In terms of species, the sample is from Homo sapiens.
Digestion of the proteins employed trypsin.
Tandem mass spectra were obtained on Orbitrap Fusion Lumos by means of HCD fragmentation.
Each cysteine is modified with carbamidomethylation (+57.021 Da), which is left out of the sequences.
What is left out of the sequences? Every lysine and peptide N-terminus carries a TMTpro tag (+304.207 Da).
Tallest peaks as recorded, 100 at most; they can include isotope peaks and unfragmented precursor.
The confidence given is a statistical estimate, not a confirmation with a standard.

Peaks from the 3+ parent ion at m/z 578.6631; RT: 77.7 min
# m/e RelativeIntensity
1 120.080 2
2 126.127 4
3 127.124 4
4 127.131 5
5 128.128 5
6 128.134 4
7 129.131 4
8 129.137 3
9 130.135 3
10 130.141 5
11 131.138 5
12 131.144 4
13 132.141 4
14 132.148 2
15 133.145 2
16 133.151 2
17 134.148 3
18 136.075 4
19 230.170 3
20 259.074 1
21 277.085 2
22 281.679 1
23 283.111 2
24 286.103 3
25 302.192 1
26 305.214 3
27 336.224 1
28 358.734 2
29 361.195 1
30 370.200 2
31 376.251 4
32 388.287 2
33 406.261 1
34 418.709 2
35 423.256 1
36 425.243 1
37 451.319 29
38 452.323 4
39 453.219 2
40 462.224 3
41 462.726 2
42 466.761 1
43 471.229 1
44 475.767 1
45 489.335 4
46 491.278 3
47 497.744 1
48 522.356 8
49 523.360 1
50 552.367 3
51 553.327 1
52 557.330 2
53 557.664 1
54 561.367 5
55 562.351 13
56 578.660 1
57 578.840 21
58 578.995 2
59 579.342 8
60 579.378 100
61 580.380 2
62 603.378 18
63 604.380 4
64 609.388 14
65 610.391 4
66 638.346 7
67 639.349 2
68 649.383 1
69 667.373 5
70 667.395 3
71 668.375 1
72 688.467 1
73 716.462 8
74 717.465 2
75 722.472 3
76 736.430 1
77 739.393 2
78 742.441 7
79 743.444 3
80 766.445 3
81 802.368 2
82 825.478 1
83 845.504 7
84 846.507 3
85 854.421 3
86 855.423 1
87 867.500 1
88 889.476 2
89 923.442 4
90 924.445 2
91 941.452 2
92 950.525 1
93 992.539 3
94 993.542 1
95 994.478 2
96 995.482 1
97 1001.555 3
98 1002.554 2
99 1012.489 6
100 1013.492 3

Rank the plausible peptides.
* AINIEM[Oxidation]YQK - 99%

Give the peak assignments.
tag reporter = 126.127 | tag reporter = 127.124 | tag reporter = 127.131 | tag reporter = 128.128 | tag reporter = 128.134 | tag reporter = 129.131 | tag reporter = 129.137 | tag reporter = 130.135 | tag reporter = 130.141 | tag reporter = 131.138 | tag reporter = 131.144 | tag reporter = 132.141 | tag reporter = 132.148 | tag reporter = 133.145 | tag reporter = 133.151 | tag reporter = 134.148 | imm. Y = 136.075 | y2-NH3++ = 281.679 | cleaved tag = 305.214 | b1+ = 376.251 | y1+ = 451.319 | y1+ isotope = 452.323 | b2+ = 489.335 | prec-CH4SO+++ = 557.330 | prec-CH4SO+++ isotope = 557.664 | y2-H2O+ = 561.367 | y2-NH3+ = 562.351 | prec+++ = 578.660 | prec+++ isotope = 578.995 | b3+ = 603.378 | b3+ isotope = 604.380 | a4+ = 688.467 | b4+ = 716.462 | b4+ isotope = 717.465 | y3+ = 742.441 | y3+ isotope = 743.444 | y4-CH4SO+ = 825.478 | b5+ = 845.504 | b5+ isotope = 846.507 | y4+ = 889.476 | b6+ = 992.539 | b6+ isotope = 993.542

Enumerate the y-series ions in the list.
y1, y3 and y4.

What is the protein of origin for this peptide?
RUN and FYVE domain-containing protein 2 (RUFY2, Q8WXA3), residues 359 to 367.